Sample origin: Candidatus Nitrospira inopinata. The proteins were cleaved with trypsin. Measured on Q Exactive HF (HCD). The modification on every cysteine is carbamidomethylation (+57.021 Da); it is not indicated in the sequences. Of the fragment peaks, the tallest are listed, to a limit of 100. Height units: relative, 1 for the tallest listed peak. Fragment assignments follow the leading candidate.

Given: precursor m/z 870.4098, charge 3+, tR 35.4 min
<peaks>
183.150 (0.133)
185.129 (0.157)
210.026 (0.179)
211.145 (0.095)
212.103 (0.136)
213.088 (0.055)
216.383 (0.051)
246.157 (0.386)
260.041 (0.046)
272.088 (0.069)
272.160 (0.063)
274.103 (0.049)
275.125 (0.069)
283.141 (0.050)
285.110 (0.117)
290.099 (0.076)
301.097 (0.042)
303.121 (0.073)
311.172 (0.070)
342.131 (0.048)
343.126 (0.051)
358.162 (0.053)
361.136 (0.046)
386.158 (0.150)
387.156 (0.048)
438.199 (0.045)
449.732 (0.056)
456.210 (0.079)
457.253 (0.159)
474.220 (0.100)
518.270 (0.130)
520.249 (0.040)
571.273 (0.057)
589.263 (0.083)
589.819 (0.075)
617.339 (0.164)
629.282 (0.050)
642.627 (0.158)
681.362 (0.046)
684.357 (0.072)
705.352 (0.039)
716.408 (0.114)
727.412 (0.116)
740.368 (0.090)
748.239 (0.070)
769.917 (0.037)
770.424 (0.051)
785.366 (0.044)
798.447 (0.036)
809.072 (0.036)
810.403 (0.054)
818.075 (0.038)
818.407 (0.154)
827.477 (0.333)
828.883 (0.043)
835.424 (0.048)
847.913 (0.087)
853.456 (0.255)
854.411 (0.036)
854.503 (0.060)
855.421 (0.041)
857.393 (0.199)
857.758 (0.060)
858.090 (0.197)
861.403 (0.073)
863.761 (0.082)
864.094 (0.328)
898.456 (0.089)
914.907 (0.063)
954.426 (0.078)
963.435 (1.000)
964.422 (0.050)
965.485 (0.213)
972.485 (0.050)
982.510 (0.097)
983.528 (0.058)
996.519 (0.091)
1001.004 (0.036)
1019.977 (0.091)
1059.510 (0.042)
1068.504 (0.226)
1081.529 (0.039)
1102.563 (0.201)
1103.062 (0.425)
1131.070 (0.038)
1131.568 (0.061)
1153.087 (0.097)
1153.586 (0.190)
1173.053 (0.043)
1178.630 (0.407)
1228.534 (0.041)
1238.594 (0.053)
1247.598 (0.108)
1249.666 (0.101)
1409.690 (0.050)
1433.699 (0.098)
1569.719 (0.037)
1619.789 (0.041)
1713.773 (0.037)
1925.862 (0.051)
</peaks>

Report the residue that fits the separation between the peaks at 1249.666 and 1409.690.
The interval measures 160.024 and matches cysteine (C) with carbamidomethylation, residue mass 160.031.

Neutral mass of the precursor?
2608.208 Da, from (m/z − 1.00728) × 3.

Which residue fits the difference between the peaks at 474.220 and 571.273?
Taking the difference yields 97.053, in agreement with proline (P), residue mass 97.053.

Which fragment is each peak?
246.157 [y(2)+], 518.270 [y(5)+], 617.339 [y(6)+], 716.408 [y(7)+], 982.510 [y(9)+], 1178.630 [y(11)+], 589.819 [y(11)++], 1249.666 [y(12)+], 1409.690 [y(13)+], 705.352 [y(13)++], 1569.719 [y(14)+], 785.366 [y(14)++], 828.883 [y(15)++], 1713.773 [y(16)+], 857.393 [y(16)++], 914.907 [y(17)++], 1925.862 [y(18)+], 963.435 [y(18)++], 1019.977 [y(19)++], 1068.504 [y(20)++], 185.129 [b(2)+], 272.160 [b(3)+], 474.220 [b(5)+], 571.273 [b(6)+], 684.357 [b(7)+], 965.485 [y(9)-NH3+], 954.426 [y(18)-H2O++], 456.210 [b(5)-H2O+], 183.150 [int(PL-CO)], 211.145 [int(PL)], 213.088 [int(DP)], 272.088 [int(SSD-H2O)], 290.099 [int(SSD)], 361.136 [int(ASSD)]

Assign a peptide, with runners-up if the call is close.
LASSDPLPDGSCCAPVEHVVSNAAR (secure, 99%)

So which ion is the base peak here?
Peak at m/z 963.435, assigned y(18)++: the last 18 residues (PDGSCCAPVEHVVSNAAR), charge 2+.

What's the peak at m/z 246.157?
m/z 246.157 is assigned as y(2)+, that is, the last 2 residues (AR), charge 1+.

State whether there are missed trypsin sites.
No, none.

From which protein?
IPT/TIG domain-containing protein (NITINOP_2535, A0A0S4KSS2), residues 183 to 207.